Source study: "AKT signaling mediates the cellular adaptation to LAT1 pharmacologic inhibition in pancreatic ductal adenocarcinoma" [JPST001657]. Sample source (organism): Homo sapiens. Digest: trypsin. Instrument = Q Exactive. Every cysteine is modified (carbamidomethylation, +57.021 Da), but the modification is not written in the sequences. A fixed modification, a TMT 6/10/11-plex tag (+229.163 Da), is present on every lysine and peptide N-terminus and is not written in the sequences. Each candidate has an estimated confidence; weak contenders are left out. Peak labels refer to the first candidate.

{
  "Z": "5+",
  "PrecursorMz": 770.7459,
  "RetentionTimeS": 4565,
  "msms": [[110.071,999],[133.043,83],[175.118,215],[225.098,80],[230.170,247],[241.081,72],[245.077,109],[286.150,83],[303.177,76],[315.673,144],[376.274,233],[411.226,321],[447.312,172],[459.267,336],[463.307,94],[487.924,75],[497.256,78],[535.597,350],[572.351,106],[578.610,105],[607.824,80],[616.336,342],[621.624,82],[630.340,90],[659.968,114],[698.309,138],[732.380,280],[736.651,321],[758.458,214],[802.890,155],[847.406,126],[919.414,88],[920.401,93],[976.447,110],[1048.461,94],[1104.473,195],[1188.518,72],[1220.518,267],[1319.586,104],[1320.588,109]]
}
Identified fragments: 175.118 -> y1 +R, 303.177 -> y2 +Q, 459.267 -> y4 +GV, 572.351 -> y5 +L, 732.380 -> y6 +C, 847.406 -> y7 +D, 976.447 -> y8 +E, 1220.518 -> y10 +DE, 1319.586 -> y11 +V, 630.340 -> b3 +RED, 315.673 -> b3^2+, 616.336 -> b6^2+ +KED, 411.226 -> b6^3+, 497.256 -> b8^3+ +EE, 802.890 -> b9^2+ +D, 535.597 -> b9^3+, 578.610 -> b10^3+ +E, 621.624 -> b11^3+ +E, 659.968 -> b12^3+ +D, 698.309 -> b13^3+ +D, 1104.473 -> b14^2+ +D, 736.651 -> b14^3+, 286.150 -> y2-17, 607.824 -> b6-17^2+, 1188.518 -> b16-18^2+, 225.098 -> int SH, 245.077 -> int ED, 110.071 -> immonium H, 133.043 -> immonium C(cam), 230.170 -> intact tag, 1320.588 -> y11 13C
ID: REDKEDEEDEEDDDVSHVDEEDCLGVQR
Est. probability: 0.99
Modifications: only the fixed ones
Formula: C148[13C]8H243N41[15N]2O68S
Calculated monoisotopic mass: 3848.6808 Da
Intensity explained: 84%
Backbone bonds with an ion: 18 of 27
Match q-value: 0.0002
Protein's organism: Homo sapiens
Neutral mass: 3848.693 Da
Order taken from the database: R1-D3, K4-D6, V15-H17, D19-E20, G25-V26